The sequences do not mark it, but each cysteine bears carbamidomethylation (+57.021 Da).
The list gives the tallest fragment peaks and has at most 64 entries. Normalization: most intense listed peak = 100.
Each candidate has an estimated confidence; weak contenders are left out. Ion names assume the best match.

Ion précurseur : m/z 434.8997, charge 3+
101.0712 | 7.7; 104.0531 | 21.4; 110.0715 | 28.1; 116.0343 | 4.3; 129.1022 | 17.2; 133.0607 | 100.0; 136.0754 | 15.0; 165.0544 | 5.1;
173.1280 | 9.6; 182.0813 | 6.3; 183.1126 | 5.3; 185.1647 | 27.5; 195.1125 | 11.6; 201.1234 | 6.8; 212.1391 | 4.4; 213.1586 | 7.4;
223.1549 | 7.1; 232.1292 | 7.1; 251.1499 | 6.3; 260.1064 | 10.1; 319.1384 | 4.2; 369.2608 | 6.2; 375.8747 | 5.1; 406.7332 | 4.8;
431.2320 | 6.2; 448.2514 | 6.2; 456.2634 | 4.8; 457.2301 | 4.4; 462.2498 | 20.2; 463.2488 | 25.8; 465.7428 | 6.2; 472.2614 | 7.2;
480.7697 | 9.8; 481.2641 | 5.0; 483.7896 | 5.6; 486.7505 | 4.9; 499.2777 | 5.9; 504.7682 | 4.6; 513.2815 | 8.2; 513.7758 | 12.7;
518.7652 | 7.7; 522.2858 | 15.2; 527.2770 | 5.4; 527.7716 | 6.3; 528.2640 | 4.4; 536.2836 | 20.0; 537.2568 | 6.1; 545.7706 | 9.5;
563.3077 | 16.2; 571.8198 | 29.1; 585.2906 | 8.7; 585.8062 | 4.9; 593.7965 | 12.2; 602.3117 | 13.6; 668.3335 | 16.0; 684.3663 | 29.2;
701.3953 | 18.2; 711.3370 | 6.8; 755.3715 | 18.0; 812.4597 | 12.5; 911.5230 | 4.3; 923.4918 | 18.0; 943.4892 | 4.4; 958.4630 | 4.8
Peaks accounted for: {"y1+": 133.0607, "y2+": 232.1292, "y9++": 545.7706, "y10++": 602.3117, "b2+": 213.1586, "b3+": 369.2608, "b6+": 684.3663, "b7+": 812.4597, "b7++": 406.7332, "b8+": 943.4892, "b8++": 472.2614, "b9++": 536.2836, "y1-NH3+": 116.0343, "y9-NH3++": 537.2568, "y10-NH3++": 593.7965, "b8-H2O++": 463.2488, "b9-H2O++": 527.2770, "b9-NH3++": 527.7716, "a2+": 185.1647, "internal MQ": 260.1064, "immonium Q": 101.0712, "immonium M": 104.0531}
Possible identities:
* VIREGEKMQVN	almost certain, 99%
Intensity explained: 46% | Bonds covered: 8 of 10 | Protein match: Sodium/potassium-transporting ATPase subunit alpha-3 (ATP1A3, P13637) | Position in protein: 161-171

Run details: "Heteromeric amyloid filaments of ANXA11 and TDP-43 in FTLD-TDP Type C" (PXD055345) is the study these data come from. organism=Homo sapiens. Sample conditions: material: prefrontal cortex, sarkosyl-insoluble filament extract; clinical group: FTLD-TDP type C; extract: sarkosyl-insoluble, chymotrypsin digest; fraction: 1. Digestion: chymotrypsin. The peptide ions were fragmented by HCD; the mass spectrometer was Q Exactive Plus.